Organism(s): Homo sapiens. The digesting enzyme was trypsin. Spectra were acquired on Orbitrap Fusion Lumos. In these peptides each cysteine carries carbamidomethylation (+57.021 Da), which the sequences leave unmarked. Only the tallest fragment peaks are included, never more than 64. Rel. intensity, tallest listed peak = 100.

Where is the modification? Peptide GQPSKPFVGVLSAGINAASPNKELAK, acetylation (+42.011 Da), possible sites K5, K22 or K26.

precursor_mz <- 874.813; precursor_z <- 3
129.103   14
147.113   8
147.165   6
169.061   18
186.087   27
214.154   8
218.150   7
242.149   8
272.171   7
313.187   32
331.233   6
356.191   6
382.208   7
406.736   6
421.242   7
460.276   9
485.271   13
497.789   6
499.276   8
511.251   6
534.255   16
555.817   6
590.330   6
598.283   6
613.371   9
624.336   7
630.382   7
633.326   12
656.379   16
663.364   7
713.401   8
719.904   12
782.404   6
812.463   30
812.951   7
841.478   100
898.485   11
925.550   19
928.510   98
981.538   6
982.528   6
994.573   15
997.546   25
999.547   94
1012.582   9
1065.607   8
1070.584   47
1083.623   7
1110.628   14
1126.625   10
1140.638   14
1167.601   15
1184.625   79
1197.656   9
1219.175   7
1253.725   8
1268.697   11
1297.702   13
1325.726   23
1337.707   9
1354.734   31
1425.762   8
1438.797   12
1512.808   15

Localized to K22: GQPSKPFVGVLSAGINAASPNK(ac)ELAK. The ions y1+ at 147.113, y2+ at 218.150 and y4+ at 460.276 fit K22 and not K26. There is a fit between y7+ at 841.478, y8+ at 928.510 and y9+ at 999.547 and K22, and none between y7+ at 841.478, y8+ at 928.510 and y9+ at 999.547 and K5.

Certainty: probable
Peaks accounted for: 129.103: y1-H2O+, 147.113: y1+, 169.061: b2-NH3+, 186.087: b2+, 218.150: y2+, 242.149: AGI internal, 313.187: PSK internal, 331.233: y3+, 356.191: AGIN internal, 382.208: PNK(ac) internal, 421.242: y7++, 460.276: y4+, 499.276: b10++, 511.251: PNK(ac)E internal, 555.817: b11++, 590.330: b12-H2O++, 613.371: PFVGVL internal, 624.336: PNK(ac)EL internal, 630.382: y5+, 656.379: PSKPFV internal, 663.364: b14++, 719.904: b15++, 841.478: y7+, 898.485: b9+, 928.510: y8+, 981.538: y9-H2O+, 982.528: y9-NH3+, 997.546: b10+, 999.547: y9+, 1070.584: y10+, 1110.628: b11+, 1167.601: y11-NH3+, 1184.625: y11+, 1197.656: b12+, 1219.175: y24++, 1268.697: b13+, 1297.702: y12+, 1325.726: b14+, 1337.707: y13-NH3+, 1354.734: y13+, 1425.762: y14+, 1438.797: b15+, 1512.808: y15+